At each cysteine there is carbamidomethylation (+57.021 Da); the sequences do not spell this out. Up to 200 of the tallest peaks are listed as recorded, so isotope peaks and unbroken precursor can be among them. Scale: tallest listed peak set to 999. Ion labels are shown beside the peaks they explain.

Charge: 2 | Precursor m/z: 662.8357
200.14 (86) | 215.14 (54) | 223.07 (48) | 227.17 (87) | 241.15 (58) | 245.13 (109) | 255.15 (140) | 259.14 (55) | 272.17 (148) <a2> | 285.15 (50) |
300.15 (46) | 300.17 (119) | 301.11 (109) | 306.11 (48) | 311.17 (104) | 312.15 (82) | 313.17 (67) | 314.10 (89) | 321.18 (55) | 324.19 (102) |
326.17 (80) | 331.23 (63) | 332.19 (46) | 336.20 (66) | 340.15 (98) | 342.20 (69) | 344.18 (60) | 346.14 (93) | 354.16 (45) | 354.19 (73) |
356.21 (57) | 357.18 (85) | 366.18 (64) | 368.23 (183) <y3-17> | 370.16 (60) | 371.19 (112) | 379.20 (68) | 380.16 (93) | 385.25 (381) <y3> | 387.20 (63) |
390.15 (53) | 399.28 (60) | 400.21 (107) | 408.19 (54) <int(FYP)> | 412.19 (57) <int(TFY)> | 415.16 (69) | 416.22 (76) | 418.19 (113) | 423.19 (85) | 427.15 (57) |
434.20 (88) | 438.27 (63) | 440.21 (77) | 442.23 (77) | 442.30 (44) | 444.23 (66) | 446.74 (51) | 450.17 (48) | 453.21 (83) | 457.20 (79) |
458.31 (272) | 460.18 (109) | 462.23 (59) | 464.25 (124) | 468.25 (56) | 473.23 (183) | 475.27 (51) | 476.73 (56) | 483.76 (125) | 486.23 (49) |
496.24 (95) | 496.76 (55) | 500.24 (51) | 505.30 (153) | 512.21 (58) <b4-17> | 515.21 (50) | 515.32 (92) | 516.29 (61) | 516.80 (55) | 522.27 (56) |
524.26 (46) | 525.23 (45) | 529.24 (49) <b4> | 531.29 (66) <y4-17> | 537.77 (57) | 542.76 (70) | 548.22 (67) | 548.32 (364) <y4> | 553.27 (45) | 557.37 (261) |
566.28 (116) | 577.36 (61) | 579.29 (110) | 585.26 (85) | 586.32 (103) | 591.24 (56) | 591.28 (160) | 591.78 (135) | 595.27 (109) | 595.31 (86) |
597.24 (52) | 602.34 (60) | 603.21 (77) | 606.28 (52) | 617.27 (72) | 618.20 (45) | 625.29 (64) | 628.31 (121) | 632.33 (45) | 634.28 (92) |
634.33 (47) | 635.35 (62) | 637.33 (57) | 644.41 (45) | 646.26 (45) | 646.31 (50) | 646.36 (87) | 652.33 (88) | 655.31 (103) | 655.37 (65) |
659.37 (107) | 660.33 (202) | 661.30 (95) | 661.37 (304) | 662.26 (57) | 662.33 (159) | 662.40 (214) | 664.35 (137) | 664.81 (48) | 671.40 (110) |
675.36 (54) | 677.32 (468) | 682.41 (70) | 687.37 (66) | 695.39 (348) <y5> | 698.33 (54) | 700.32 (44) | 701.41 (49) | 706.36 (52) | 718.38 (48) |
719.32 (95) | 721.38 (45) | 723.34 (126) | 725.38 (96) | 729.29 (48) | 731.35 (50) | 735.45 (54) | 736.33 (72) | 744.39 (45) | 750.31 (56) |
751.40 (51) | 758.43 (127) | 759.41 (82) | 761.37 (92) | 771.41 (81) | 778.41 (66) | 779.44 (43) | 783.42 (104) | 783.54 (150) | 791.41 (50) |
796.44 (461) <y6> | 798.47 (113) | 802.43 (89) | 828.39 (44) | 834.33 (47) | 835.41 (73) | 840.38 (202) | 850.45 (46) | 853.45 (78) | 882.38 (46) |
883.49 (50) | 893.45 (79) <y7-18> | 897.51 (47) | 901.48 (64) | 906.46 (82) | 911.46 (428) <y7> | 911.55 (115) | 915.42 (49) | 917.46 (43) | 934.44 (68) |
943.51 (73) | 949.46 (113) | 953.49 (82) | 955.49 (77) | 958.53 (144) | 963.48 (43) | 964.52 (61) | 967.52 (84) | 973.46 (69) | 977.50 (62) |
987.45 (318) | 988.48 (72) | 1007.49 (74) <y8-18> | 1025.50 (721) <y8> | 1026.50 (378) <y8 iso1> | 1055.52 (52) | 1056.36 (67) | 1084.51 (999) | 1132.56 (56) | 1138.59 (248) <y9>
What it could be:
1. WLNDTFYPIR - very high, 99%
Matched intensity: 20%
Cleavages seen: 7 of 9
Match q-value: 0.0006
Neutral mass: 1323.657 Da

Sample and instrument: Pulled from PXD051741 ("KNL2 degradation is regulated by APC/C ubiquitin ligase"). Organism of origin: Arabidopsis thaliana. Sample details: extract: IgG bead affinity purification, in-gel tryptic digest. The digestion used trypsin. MS/MS acquired on maXis.